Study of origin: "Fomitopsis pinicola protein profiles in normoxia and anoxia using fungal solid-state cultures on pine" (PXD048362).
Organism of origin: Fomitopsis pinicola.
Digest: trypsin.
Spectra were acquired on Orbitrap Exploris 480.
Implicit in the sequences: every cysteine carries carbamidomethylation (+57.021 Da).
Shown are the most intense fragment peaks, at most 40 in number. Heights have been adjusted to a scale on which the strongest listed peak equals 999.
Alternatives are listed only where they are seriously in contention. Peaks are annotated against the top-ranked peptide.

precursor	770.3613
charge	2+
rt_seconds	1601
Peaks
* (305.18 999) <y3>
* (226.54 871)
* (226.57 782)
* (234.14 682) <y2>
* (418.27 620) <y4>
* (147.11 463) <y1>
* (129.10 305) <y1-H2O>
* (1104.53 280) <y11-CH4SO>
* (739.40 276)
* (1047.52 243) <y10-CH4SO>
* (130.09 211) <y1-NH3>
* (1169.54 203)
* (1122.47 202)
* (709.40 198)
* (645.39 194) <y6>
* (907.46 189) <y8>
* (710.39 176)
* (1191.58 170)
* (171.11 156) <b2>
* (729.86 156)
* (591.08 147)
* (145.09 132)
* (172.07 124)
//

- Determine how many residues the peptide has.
  Peptide length = 15 residues.

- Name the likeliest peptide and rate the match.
  IGNSGGM[Oxidation]M[Oxidation]DNIIASK [99%]

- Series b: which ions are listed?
  b2.

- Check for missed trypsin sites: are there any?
  None.